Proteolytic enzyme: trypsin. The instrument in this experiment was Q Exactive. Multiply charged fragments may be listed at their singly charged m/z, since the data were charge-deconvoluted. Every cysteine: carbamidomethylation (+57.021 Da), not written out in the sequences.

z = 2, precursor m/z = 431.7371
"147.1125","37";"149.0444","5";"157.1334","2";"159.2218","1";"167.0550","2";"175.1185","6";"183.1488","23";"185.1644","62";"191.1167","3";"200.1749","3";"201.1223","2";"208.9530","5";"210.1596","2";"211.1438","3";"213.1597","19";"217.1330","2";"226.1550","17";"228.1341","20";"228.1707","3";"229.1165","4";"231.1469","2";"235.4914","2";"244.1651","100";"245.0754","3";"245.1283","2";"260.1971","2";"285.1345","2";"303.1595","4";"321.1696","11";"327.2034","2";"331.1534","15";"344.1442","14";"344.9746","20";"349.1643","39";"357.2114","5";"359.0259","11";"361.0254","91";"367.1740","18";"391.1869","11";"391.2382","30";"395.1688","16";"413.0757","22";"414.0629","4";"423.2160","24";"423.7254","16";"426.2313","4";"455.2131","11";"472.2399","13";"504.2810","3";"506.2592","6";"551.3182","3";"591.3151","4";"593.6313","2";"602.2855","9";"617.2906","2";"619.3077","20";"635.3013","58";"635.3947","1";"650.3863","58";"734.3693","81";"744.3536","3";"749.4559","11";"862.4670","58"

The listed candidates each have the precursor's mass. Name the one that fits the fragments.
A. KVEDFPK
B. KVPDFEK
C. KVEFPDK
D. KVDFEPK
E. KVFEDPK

KVEDFPK, listed as A.

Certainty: confident, 99%
Fragment ions:
y(1) 147.11
a(2) 200.17
b(2)-H2O 210.16
b(2)-NH3 211.14
y(2)-H2O 226.16
b(2) 228.17
y(2) 244.17
int. VED 344.14
b(3) 357.21
y(3) 391.24
b(4)-NH3 455.21
b(4) 472.24
y(4) 506.26
a(5) 591.32
b(5)-NH3 602.29
y(5)-H2O 617.29
b(5) 619.31
y(5) 635.30
y(6) 734.37
p 862.47